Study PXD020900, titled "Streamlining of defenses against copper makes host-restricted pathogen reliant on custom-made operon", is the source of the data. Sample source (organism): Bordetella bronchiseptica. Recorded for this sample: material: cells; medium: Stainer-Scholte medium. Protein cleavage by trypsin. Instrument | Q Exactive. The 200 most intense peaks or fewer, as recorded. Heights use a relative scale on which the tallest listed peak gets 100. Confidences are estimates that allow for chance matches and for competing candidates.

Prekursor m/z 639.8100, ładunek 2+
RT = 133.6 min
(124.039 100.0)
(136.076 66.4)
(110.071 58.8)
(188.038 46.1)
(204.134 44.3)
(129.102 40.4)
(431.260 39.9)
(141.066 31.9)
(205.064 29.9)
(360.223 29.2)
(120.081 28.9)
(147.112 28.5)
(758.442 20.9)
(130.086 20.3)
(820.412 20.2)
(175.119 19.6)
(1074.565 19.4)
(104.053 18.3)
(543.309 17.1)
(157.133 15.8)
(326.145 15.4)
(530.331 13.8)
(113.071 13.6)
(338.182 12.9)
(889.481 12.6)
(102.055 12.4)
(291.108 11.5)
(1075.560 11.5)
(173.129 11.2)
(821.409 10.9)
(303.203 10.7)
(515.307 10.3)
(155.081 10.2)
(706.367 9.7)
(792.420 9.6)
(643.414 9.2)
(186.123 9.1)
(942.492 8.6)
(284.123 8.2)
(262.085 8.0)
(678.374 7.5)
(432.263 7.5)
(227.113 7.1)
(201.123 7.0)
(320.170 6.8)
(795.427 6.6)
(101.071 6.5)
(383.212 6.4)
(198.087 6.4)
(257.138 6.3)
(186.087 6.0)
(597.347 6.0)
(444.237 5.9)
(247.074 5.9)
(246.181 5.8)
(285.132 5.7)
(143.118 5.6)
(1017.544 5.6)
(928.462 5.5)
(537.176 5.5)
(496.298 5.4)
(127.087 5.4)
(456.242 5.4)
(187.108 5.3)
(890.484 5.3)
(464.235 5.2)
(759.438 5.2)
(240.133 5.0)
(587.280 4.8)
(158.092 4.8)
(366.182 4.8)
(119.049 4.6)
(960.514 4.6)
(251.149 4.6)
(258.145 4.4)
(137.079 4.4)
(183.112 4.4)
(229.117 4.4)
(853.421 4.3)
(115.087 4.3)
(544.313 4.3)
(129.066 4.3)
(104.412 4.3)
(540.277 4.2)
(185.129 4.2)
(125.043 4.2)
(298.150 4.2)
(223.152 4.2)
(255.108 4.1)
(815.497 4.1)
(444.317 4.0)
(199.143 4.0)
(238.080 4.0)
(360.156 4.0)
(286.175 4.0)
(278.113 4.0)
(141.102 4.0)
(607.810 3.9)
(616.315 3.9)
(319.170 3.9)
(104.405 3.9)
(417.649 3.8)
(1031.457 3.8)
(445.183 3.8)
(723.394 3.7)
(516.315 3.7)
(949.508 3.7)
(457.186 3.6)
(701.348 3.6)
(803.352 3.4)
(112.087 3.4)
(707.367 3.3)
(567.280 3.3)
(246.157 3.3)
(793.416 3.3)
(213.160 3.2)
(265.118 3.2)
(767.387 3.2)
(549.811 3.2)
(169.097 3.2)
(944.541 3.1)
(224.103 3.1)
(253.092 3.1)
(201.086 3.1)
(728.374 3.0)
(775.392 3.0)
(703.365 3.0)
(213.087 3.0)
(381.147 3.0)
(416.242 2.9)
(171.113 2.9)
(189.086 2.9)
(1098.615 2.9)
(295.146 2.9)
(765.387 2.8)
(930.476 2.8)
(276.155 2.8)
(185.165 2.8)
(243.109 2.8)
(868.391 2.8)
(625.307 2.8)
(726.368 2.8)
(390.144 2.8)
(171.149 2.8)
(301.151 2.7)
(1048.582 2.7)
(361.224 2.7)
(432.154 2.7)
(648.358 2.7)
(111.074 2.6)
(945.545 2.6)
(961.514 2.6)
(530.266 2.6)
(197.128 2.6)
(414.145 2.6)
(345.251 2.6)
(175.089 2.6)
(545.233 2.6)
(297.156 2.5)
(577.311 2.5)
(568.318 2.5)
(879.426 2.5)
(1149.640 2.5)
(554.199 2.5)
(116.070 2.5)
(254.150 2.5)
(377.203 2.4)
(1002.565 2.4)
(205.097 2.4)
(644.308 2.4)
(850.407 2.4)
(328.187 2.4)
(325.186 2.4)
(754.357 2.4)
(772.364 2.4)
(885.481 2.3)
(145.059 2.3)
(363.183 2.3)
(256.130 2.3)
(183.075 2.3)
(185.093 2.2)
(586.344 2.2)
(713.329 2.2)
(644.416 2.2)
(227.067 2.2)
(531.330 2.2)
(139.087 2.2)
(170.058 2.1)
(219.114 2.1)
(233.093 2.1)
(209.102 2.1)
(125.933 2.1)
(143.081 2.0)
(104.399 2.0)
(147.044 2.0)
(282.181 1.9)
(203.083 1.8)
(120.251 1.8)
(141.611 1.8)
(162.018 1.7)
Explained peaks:
- 147.112: y1+ +K
- 204.134: y2+ +G
- 303.203: y3+ +V
- 360.223: y4+ +G
- 431.260: y5+ +A
- 530.331: y6+ +V
- 643.414: y7+ +L
- 758.442: y8+ +D
- 889.481: y9+ +M
- 960.514: y10+ +A
- 1017.544: y11+ +G
- 1074.565: y12+ +G
- 205.064: b2+ +GM[+15.9949]
- 262.085: b3+ +G
- 390.144: b5+ +GA
- 129.102: y1-H2O+
- 130.086: y1-NH3+
- 186.123: y2-H2O+
- 187.108: y2-NH3+
- 286.175: y3-NH3+
- 141.066: b2-CH4SO+
- 198.087: b3-CH4SO+
- 255.108: b4-CH4SO+
- 326.145: b5-CH4SO+
- 457.186: b6-CH4SO+
- 607.810: precursor-CH4SO++
- 186.087: int. GGA
- 328.187: int. DLV
- 360.156: int. MDL
- 104.053: M immonium
- 361.224: y4+ iso1
- 432.263: y5+ iso1
- 531.330: y6+ iso1
- 644.416: y7+ iso1
- 890.484: y9+ iso1
- 961.514: y10+ iso1
- 1075.560: y12+ iso1
Peptide call: GM[+15.9949]GGAMDLVAGVGK [secure, 99%]
Chemical formula: C52H91N15O18S2
Backbone bonds with an ion: 12 of 13
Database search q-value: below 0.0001
Source protein: 3-oxoacid CoA-transferase, B subunit (L490_3490, A0ABR4RIV7)
Protein positions: 125-138
Species: Bordetella bronchiseptica